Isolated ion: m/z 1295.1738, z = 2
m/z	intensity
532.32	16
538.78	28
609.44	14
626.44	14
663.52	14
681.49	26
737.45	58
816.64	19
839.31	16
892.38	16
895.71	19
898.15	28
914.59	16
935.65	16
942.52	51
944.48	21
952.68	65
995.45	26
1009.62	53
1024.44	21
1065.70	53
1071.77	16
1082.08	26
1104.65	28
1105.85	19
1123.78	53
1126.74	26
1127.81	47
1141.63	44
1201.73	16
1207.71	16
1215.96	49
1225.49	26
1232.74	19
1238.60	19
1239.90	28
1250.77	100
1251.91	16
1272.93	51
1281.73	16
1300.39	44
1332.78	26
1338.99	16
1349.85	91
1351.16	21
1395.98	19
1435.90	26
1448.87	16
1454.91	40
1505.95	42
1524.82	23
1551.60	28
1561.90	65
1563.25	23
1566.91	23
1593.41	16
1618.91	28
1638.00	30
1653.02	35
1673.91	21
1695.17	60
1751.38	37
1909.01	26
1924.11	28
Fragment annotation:
y5 609.44
y7 +GA 737.45
y10 +GGT 952.68
y11 +L 1065.70
y14 +GAG 1250.77
y15 +V 1349.85
y16 +V 1448.87
y17 +L 1561.90
y21^2+ 1009.62
b10 1141.63
b15 1524.82
b16 +L 1638.00
b17 +G 1695.17
y6-17 663.52
y10-17 935.65
y12-18 1104.65
y14-18 1232.74
y15-17 1332.78
b10-18 1123.78
y9 or y19^2+ 895.71
y14 iso1 1251.91
Top candidate: TIIEDN(deam)IDILVVGAGLGGTGAAYEAR (favoured, 75%)
Measured neutral mass: 2588.333 Da

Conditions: The study covers Bathymodiolus thermophilus and Bathymodiolus azoricus. Sample details: material: gill tissue. The proteins were cleaved with trypsin. Low-resolution MS/MS; allow 0.5 m/z on fragment masses.